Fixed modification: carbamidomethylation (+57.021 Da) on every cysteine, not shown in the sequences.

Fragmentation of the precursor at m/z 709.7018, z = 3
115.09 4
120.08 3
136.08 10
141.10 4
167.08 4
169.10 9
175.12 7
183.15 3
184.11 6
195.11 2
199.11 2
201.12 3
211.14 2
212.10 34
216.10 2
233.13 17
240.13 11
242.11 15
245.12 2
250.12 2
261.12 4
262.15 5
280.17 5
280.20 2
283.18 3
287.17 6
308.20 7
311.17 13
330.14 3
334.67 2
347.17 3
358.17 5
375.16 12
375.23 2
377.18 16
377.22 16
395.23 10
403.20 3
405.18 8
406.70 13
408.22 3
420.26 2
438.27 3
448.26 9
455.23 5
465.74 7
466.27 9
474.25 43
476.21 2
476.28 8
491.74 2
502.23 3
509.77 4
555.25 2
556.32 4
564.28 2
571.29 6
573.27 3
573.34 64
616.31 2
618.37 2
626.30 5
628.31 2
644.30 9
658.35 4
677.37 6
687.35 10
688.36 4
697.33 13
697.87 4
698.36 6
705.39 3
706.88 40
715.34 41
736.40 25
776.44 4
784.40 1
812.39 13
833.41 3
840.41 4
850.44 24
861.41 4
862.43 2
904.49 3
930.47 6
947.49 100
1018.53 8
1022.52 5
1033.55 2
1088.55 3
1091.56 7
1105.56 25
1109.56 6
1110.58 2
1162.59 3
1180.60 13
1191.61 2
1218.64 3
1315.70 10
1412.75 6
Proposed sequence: SGPYPAAAPPLSAPNYPTISR - confident, 99%
Modifications: none
Share of listed intensity explained: 84%
Neutral mass: 2126.084 Da
Fragment matches:
m/z 136.08: immonium Y
m/z 141.10: int. PA-CO
m/z 169.10: int. PA
m/z 175.12: y1
m/z 183.15: int. PL-CO
m/z 184.11: int. PN-CO
m/z 195.11: int. PP
m/z 199.11: int. PT
m/z 201.12: int. LS
m/z 211.14: int. PL
m/z 212.10: int. PN
m/z 233.13: int. PY-CO
m/z 240.13: int. PAA
m/z 242.11: b3
m/z 245.12: y2-NH3
m/z 261.12: int. PY
m/z 262.15: y2
m/z 287.17: y5++
m/z 308.20: int. PPL
m/z 311.17: int. PAAA
m/z 358.17: int. PYP
m/z 375.16: int. PNY
m/z 375.23: y3
m/z 377.18: a4
m/z 395.23: int. PPLS
m/z 403.20: int. YPAA
m/z 405.18: b4
m/z 408.22: int. PAAAP
m/z 465.74: y8-NH3++
m/z 466.27: int. PPLSA
m/z 474.25: y8++
m/z 476.21: int. NYPT
m/z 476.28: y4
m/z 502.23: b5
m/z 509.77: y9++
m/z 555.25: b6-H2O
m/z 571.29: int. PYPAAA
m/z 573.27: b6
m/z 573.34: y5
m/z 616.31: a7
m/z 626.30: b7-H2O
m/z 644.30: b7
m/z 658.35: y12++
m/z 697.33: b8-H2O
m/z 697.87: y13-H2O++
m/z 698.36: y13-NH3++
m/z 706.88: y13++
m/z 715.34: b8
m/z 736.40: y6
m/z 784.40: a9
m/z 812.39: b9
m/z 833.41: y7-NH3
m/z 850.44: y7
m/z 930.47: y8-NH3
m/z 947.49: y8
m/z 1018.53: y9
m/z 1022.52: b11
m/z 1091.56: b12-H2O
m/z 1105.56: y10
m/z 1109.56: b12
m/z 1162.59: b13-H2O
m/z 1180.60: b13
m/z 1218.64: y11
m/z 1315.70: y12
m/z 1412.75: y13

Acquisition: The sample was taken from Homo sapiens. Conditions of this sample: fraction: 09. How were the ions fragmented? By HCD.